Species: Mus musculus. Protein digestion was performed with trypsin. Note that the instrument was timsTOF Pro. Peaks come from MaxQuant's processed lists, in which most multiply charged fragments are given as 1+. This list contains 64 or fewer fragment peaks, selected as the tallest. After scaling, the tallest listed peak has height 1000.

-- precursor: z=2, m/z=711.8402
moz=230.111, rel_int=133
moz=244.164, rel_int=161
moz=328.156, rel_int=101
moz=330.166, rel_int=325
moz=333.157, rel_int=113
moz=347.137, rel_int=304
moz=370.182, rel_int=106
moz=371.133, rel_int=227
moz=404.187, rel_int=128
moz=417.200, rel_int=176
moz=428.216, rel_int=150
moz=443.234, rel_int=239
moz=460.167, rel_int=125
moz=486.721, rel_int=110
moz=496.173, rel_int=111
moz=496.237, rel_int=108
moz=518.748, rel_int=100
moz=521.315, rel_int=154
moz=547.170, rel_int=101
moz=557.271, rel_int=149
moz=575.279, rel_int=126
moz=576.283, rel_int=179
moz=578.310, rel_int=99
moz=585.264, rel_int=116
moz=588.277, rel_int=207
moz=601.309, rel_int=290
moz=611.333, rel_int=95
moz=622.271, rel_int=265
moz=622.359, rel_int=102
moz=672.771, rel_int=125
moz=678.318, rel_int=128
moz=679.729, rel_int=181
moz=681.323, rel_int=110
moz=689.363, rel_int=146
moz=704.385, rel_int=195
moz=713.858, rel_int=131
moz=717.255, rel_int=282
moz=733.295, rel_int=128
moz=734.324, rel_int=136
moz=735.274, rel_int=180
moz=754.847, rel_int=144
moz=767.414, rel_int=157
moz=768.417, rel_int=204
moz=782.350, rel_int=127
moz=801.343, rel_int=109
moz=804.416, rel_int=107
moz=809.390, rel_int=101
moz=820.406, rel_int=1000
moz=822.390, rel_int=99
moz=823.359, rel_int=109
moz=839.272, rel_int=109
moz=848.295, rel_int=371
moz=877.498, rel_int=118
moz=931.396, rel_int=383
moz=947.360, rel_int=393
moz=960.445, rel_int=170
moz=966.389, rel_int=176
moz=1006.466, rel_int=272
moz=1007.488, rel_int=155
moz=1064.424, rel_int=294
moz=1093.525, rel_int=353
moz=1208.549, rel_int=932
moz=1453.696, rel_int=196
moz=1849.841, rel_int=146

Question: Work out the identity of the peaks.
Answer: 820.41 (y7), 1208.55 (y10), 931.40 (b8-H2O), 1093.53 (y9), 330.17 (b3), 347.14 (internal MNT), 1006.47 (y8), 417.20 (b4), 244.16 (y2), 689.36 (y6), 734.32 (b6), 585.26 (b5-H2O)

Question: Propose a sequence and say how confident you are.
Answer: TIDSWMNTMVPK - confident

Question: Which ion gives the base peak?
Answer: You are looking at y7 at m/z 820.406, which corresponds to the last 7 residues (MNTMVPK), charge 1+.

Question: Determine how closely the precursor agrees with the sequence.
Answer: The deviation from the calculated m/z of 711.8414 is -1.7 ppm.

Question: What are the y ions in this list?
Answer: y2, y6, y7, y8, y9 and y10.